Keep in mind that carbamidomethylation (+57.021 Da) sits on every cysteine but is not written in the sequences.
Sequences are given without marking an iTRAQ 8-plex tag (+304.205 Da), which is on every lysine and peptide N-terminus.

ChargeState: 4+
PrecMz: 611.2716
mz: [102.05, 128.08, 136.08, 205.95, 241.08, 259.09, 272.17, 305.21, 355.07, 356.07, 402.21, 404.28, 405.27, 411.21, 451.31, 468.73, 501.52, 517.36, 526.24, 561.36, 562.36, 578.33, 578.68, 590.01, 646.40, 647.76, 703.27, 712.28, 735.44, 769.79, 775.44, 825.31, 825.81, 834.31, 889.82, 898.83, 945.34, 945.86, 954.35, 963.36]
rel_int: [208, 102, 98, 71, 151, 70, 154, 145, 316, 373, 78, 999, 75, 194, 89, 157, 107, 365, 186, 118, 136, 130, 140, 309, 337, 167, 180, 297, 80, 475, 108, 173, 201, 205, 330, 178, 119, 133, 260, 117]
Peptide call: VIEEEDEY(ph)DDEYTRPR (confidence 98%)
Calculated monoisotopic mass: 2441.0578 Da | Precursor error: -0.2 ppm | Bond coverage: 11 of 15 | Neutral mass: 2441.057 Da | Stretches of unproven order: E11-R14, P15-R16
Ions assigned:
| m/z | ion |
|---|---|
| 272.17 | y2 |
| 411.21 | y6(2+) |
| 468.73 | y7(2+) |
| 526.24 | y8(2+) |
| 647.76 | y9(2+) |
| 712.28 | y10(2+) |
| 769.79 | y11(2+) |
| 834.31 | y12(2+) |
| 898.83 | y13(2+) |
| 963.36 | y14(2+) |
| 404.28 | b1 |
| 517.36 | b2 |
| 646.40 | b3 |
| 775.44 | b4 |
| 402.21 | y6-H2O(2+) |
| 703.27 | y10-H2O(2+) |
| 825.31 | y12-H2O(2+) |
| 825.81 | y12-NH3(2+) |
| 889.82 | y13-H2O(2+) |
| 954.35 | y14-H2O(2+) |
| 241.08 | EE-H2O internal |
| 259.09 | EE internal |
| 102.05 | imm(E) |
| 136.08 | imm(Y) |
| 305.21 | cleaved tag |

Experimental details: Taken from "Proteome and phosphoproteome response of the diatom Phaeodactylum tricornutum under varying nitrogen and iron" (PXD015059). The sample was sourced from Phaeodactylum tricornutum. The sample: material: cells; fraction: fraction 2. Which instrument? LTQ Orbitrap Velos.